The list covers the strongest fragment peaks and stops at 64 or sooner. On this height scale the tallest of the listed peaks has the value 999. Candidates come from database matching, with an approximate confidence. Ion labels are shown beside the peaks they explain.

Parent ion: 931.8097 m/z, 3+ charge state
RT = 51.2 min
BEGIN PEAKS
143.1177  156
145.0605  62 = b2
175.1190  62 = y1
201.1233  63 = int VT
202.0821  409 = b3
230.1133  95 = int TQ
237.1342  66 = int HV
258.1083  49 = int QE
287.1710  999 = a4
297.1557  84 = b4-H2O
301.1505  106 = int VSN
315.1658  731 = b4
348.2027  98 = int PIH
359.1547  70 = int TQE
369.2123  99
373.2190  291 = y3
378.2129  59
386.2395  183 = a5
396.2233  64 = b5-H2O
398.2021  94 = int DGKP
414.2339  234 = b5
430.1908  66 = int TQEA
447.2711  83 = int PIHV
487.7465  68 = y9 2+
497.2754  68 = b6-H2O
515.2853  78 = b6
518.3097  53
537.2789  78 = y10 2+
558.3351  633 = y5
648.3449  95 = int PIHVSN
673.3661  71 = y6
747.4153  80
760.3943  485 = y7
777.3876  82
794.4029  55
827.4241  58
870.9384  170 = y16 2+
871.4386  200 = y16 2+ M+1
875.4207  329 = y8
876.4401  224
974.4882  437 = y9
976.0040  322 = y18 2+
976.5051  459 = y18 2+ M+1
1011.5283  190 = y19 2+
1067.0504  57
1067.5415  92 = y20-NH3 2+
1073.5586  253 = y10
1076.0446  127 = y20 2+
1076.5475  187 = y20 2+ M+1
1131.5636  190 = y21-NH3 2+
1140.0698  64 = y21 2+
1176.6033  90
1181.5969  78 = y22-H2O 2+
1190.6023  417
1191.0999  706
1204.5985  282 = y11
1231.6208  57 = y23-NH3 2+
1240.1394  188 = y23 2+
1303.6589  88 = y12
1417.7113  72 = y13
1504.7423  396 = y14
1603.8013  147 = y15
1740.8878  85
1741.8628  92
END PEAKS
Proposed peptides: {"SGGIVTQEAPIHVSNVMVVDSDGKPTR": "99%"}
PTMs: none
Monoisotopic mass: 2792.4127 Da
Share of listed intensity explained: 81%
Cleavages seen: 22 of 26
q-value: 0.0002
Protein's organism: Mycobacterium tuberculosis
Observed mass: 2792.407 Da
Order not shown by the fragments: S1-G2, P10-I11, G23-K24, P25-T26

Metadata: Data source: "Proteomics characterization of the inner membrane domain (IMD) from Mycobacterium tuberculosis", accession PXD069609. The sample was sourced from Mycobacterium tuberculosis TBR27. Sample conditions: material: inner membrane domain fraction; medium: Middlebrook 7H9 with OADC. Proteins were cut into peptides with trypsin. The mass spectrometer was Q Exactive.